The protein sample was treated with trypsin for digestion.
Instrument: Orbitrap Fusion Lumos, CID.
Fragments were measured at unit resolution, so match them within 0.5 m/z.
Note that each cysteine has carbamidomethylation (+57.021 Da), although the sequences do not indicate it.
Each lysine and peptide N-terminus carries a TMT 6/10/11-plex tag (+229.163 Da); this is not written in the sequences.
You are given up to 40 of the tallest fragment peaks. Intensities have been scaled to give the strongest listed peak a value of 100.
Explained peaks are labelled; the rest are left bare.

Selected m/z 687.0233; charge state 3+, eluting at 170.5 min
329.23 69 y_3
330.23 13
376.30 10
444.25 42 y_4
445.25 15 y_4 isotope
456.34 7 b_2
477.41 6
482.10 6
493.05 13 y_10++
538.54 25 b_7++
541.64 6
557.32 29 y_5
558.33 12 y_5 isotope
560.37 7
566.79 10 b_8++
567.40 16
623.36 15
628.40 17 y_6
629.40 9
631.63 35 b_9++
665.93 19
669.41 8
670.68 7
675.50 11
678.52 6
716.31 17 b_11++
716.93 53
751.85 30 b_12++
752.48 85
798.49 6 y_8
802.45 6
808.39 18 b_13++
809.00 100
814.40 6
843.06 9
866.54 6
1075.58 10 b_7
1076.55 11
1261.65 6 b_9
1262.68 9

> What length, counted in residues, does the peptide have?
Length: 17 residues.

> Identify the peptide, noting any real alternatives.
{"LLCGECLGELGAIDPGR": "secure, 99%"}

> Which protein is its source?
Serine/threonine-protein kinase ATR (ATR, Q13535), residues 1352 to 1368.

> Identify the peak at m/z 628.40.
The ion observed at m/z 628.40 is y_6. It represents the last 6 residues (AIDPGR), charge 1+.

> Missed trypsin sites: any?
No.

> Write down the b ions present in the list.
b2, b7, b8, b9, b11, b12 and b13.